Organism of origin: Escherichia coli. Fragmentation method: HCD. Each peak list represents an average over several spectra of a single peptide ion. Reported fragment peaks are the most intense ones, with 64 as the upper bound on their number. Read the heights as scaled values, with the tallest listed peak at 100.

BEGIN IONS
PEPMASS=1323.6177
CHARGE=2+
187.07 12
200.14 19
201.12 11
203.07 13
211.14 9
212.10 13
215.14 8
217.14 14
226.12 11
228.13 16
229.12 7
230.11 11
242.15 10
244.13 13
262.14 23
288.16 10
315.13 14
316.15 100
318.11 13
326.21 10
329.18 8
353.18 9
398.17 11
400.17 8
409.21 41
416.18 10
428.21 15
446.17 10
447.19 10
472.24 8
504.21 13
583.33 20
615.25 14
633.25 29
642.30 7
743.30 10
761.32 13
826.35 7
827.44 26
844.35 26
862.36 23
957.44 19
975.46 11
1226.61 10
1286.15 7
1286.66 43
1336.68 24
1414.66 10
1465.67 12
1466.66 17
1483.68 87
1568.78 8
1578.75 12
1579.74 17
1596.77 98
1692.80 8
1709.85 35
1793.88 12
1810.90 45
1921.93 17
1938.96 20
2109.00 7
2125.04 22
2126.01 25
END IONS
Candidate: SDLMGEQTILC(+57.02)GM(+15.99)LQAGSLLCFDK
Estimated confidence: 0.90
Next best: none
Modifications: carbamidomethylation on C11 and oxidation on M13 | Chemical formula: C111H184N28O38S4 | Order taken from the database: S1-D2, L10-C21, D23-K24
Fragment assignments:
- b2, 203.07
- y2-H2O, 244.13
- y2, 262.14
- a3, 288.16
- int GEQ, 315.13
- b3, 316.15
- int MGE, 318.11
- int AGSL, 329.18
- y3, 409.21
- int GEQT, 416.18
- int MGEQ, 446.17
- b4, 447.19
- int EQTI, 472.24
- b5, 504.21
- b6-H2O, 615.25
- b6, 633.25
- b7-H2O, 743.30
- b7, 761.32
- b8-H2O, 844.35
- b8, 862.36
- b9-H2O, 957.44
- b9, 975.46
- y19-H2O, 2125.04
- y19-NH3, 2126.01